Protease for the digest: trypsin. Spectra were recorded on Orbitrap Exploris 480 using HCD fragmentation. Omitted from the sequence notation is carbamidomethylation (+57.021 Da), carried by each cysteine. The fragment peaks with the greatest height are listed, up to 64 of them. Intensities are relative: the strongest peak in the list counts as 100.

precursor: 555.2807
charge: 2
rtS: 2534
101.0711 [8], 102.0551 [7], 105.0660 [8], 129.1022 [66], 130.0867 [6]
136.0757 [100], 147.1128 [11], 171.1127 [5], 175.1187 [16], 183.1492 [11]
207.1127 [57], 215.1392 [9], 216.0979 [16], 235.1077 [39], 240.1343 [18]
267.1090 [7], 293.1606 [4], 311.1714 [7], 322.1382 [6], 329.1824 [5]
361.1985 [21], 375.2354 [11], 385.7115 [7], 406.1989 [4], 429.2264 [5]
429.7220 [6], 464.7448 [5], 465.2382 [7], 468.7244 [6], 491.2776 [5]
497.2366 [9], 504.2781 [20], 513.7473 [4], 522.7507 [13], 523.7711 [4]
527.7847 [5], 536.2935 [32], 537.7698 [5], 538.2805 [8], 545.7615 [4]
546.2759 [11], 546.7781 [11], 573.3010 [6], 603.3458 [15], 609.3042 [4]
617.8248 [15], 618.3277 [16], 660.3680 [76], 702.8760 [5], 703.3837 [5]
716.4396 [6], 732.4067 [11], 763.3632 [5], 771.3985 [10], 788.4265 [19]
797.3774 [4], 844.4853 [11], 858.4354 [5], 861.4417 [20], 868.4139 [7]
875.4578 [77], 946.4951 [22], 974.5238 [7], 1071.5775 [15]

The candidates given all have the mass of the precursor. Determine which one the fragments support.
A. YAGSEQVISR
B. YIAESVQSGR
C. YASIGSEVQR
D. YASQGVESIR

Chosen: D (YASQGVESIR). Matched b and y ions by option: 5 for A, 2 for B, 7 for C and 10 for D.

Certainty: 99%
Assignments:
101.0711 → imm. Q
102.0551 → imm. E
136.0757 → imm. Y
175.1187 → y(1)
207.1127 → a(2)
216.0979 → internal SQ
235.1077 → b(2)
322.1382 → b(3)
375.2354 → y(3)
385.7115 → y(7)-H2O(2+)
429.2264 → y(8)-H2O(2+)
429.7220 → y(8)-NH3(2+)
464.7448 → y(9)-H2O(2+)
465.2382 → y(9)-NH3(2+)
504.2781 → y(4)
546.2759 → precursor-H2O(2+)
546.7781 → precursor-H2O(2+) M+1
603.3458 → y(5)
660.3680 → y(6)
771.3985 → y(7)-NH3
788.4265 → y(7)
858.4354 → y(8)-NH3
875.4578 → y(8)
946.4951 → y(9)
Probably co-isolated: EKAVYPIESVRENK, charge 3, m/z 554.63; its peaks: y(1) 147.1128, b(3) 329.1824, y(7) 861.4417, y(8) 974.5238, y(9) 1071.5775